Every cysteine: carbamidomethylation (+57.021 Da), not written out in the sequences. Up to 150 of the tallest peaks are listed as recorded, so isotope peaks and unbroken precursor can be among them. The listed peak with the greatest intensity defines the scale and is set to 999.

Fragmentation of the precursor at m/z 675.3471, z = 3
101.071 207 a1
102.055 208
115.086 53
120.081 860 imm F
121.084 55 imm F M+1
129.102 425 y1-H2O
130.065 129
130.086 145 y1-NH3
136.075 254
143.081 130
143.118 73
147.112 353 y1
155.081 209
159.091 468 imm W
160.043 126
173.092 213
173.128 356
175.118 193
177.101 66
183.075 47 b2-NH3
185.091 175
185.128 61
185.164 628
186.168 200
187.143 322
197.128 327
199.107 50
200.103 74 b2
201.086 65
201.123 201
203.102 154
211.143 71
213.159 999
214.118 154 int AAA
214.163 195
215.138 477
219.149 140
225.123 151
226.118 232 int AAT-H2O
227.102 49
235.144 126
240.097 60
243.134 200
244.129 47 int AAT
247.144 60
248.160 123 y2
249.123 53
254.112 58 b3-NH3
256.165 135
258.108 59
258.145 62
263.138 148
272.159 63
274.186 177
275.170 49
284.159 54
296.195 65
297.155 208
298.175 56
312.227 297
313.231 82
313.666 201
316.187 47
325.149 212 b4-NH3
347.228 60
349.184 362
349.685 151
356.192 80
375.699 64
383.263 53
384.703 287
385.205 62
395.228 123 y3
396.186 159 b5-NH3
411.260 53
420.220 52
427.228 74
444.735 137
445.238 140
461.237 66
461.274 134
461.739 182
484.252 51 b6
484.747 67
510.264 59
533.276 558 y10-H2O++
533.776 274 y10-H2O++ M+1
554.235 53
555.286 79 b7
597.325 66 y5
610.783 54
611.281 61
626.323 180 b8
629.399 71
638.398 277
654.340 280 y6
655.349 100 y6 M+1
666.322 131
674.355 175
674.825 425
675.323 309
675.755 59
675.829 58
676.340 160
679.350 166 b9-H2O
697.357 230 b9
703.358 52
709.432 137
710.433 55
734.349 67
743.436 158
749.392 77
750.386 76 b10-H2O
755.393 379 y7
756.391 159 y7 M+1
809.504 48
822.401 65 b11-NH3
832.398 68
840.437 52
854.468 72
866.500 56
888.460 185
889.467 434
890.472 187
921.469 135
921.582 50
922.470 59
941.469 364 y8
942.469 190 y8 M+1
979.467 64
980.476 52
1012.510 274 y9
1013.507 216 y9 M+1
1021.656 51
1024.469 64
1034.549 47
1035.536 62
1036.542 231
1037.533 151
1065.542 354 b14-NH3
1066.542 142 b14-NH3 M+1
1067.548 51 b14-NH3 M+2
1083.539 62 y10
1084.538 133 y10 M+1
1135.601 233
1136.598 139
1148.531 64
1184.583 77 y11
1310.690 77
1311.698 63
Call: QAAAAAAAAAATAAWTGTTFTK as its M+1 isotope (prob. 0.90)
Chemical formula: C89H139N25O29
Calculated mass: 2022.0171 Da
Intensity explained: 35%
Source protein: Zinc finger RNA-binding protein (ZFR, Q96KR1)
Measured neutral mass: 2023.019 Da (M+1 peak)

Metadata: Sample from Homo sapiens. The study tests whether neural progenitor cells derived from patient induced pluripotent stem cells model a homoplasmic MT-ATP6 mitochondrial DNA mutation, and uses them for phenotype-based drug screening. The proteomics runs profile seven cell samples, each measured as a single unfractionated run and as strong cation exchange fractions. Sample details: method: strong cation exchange fractionation; extract: strong cation exchange peptide fraction; fraction: SCX fraction 3. For digestion, trypsin was used. Fragmentation | HCD.